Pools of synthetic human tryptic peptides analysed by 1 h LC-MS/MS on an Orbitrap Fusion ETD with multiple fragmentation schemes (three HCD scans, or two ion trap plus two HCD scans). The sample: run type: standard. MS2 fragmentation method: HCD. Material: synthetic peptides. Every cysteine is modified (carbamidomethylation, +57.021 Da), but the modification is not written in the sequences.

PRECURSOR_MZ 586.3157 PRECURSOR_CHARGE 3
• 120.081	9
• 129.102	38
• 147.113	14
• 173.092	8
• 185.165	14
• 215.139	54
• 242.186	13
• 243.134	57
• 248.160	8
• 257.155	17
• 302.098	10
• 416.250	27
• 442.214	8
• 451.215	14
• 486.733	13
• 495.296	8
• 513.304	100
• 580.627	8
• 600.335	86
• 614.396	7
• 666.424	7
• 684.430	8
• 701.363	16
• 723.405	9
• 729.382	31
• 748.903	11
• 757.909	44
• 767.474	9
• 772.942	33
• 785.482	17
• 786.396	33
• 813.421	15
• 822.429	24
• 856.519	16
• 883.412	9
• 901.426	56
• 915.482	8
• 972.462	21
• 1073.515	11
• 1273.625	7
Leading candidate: IELKSITADGESPPATK
Confidence: confident, 99%
Competing matches: none found
Mods: none | Theoretical neutral mass: 1755.9254 Da | Precursor mass error: -0.1 ppm | Share of listed intensity explained: 90% | Cleavages seen: 14 of 16 | Measured neutral mass: 1755.925 Da | Residues the ladder does not order: S5-I6, P14-A15
Peak identities: 129.102 y1-H2O+ | 147.113 y1+ | 173.092 int TA | 215.139 a2+ | 242.186 int LK | 243.134 b2+ | 248.160 y2+ | 257.155 y5++ | 302.098 int DGE | 416.250 y4+ | 442.214 y9-H2O++ | 451.215 y9++ | 486.733 y10++ | 495.296 y5-H2O+ | 513.304 y5+ | 600.335 y6+ | 666.424 b6-H2O+ | 684.430 b6+ | 701.363 y14++ | 729.382 y7+ | 748.903 y15-H2O++ | 757.909 y15++ | 767.474 b7-H2O+ | 785.482 b7+ | 786.396 y8+ | 813.421 y16-H2O++ | 822.429 y16++ | 856.519 b8+ | 883.412 y9-H2O+ | 901.426 y9+ | 972.462 y10+ | 1073.515 y11+ | 1273.625 y13+